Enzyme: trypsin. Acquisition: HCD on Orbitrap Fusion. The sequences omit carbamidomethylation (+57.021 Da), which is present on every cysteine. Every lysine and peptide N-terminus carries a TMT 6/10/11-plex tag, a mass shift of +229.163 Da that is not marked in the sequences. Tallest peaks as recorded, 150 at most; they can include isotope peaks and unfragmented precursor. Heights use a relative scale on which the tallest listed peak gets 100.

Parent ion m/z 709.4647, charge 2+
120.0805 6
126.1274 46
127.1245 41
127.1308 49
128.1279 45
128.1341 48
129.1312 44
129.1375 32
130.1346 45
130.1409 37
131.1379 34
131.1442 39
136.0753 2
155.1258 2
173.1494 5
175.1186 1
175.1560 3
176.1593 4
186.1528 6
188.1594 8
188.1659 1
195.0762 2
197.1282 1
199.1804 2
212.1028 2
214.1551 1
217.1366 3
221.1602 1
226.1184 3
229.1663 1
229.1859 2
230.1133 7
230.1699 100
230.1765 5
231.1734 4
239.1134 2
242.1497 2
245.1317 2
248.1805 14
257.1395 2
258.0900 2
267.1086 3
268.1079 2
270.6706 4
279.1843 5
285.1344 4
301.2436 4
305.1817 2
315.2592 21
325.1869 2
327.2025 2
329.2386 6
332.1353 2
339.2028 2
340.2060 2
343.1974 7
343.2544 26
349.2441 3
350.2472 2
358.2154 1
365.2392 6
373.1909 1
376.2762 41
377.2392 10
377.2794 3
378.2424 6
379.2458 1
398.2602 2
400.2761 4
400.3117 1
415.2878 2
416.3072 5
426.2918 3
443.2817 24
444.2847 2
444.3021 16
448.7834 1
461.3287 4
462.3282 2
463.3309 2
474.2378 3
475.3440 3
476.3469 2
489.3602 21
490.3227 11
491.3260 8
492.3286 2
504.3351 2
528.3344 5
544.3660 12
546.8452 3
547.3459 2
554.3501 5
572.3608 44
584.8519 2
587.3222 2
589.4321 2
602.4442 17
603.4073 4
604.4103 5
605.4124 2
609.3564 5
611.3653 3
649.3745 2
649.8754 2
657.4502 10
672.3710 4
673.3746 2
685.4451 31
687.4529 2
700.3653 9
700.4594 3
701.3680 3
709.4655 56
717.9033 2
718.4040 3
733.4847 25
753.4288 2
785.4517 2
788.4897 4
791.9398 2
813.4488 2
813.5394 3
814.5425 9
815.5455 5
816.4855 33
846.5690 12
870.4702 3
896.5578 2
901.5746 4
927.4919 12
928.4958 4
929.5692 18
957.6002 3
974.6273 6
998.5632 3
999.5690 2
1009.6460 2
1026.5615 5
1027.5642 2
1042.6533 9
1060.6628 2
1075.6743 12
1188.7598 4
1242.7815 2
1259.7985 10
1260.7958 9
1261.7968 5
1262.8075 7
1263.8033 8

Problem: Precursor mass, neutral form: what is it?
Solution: 1416.915 Da; that is (m/z − 1.00728) times 2.

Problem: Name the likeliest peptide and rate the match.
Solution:
1) LTQIMLLK, almost certain, 99%

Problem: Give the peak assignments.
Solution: reporter at 126.1274, reporter at 127.1245, reporter at 127.1308, reporter at 128.1279, reporter at 128.1341, reporter at 129.1312, reporter at 129.1375, reporter at 130.1346, reporter at 130.1409, reporter at 131.1379, reporter at 131.1442, internal TQ-H2O at 212.1028, internal QI-CO at 214.1551, internal IM-CO at 217.1366, internal TQ at 230.1133, whole tag at 230.1699, whole tag 13C at 231.1734, internal QI at 242.1497, internal IM at 245.1317, a1 at 315.2592, internal TQI-H2O at 325.1869, internal TQI at 343.1974, b1 at 343.2544, internal IML at 358.2154, internal QIM at 373.1909, y1 at 376.2762, y1 13C at 377.2794, a2 at 416.3072, b2-H2O at 426.2918, b2 at 444.3021, internal TQIM at 474.2378, y2 at 489.3602, a3 at 544.3660, b3-H2O at 554.3501, b3 at 572.3608, y3 at 602.4442, a4 at 657.4502, b4 at 685.4451, p-H2O^2 at 700.4594, p^2 at 709.4655, y4 at 733.4847, a5 at 788.4897, b5 at 816.4855, y5 at 846.5690, a6 at 901.5746, b6 at 929.5692, y6-NH3 at 957.6002, y6 at 974.6273, b7 at 1042.6533, y7 at 1075.6743

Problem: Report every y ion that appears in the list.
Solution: y1, y2, y3, y4, y5, y6 and y7.